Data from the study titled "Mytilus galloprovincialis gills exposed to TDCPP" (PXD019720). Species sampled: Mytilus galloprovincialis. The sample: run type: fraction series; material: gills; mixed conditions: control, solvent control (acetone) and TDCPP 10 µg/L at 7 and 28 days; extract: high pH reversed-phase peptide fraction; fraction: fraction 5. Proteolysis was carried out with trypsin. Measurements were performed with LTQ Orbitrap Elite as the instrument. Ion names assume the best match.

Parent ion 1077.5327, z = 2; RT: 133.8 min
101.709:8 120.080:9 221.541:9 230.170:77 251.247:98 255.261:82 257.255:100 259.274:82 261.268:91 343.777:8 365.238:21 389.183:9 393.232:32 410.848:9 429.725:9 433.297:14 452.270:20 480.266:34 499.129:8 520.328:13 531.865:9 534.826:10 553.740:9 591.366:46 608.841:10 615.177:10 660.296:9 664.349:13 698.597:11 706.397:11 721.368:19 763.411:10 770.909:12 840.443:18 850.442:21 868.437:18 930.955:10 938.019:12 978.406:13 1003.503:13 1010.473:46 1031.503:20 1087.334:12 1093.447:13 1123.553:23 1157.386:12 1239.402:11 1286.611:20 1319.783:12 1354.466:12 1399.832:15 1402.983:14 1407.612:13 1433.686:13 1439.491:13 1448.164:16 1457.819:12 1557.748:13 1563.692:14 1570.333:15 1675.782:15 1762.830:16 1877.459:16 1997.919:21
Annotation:
y2 +GK(+229.16): 433.30
y3 +S: 520.33
y4 +A: 591.37
y5 +D: 706.40
y6 +G: 763.41
y7 +S: 850.44
y8 +C(+57.02): 1010.47
y9 +I: 1123.55
y10 +Y: 1286.61
y11 +F: 1433.69
b1 +(+229.16)-Y: 393.23
b2 +S: 480.27
b4 +PS: 664.35
b5 +G: 721.37
b6 +F: 868.44
b7 +Y: 1031.50
b12: 1563.69
a1: 365.24
a2: 452.27
a6: 840.44
a7: 1003.50
PSGF internal: 389.18
immonium F: 120.08
tag ion: 230.17
Likeliest peptide: (+229.16)-YSPSGFYIC(+57.02)SGDASGK(+229.16) [almost certain]
Mods: a TMT 6/10/11-plex tag on the N-terminus, carbamidomethylation on C9 and a TMT 6/10/11-plex tag on K16
Calculated monoisotopic mass: 2153.0505 Da
Error: +0.2 ppm
Explained intensity: 38%
Bond coverage: 13 of 15
Source protein: Actin-interacting protein 1 (MGAL_10B076930, A0A8B6HDB4)
Protein's organism: Mytilus galloprovincialis
Measured neutral mass: 2153.051 Da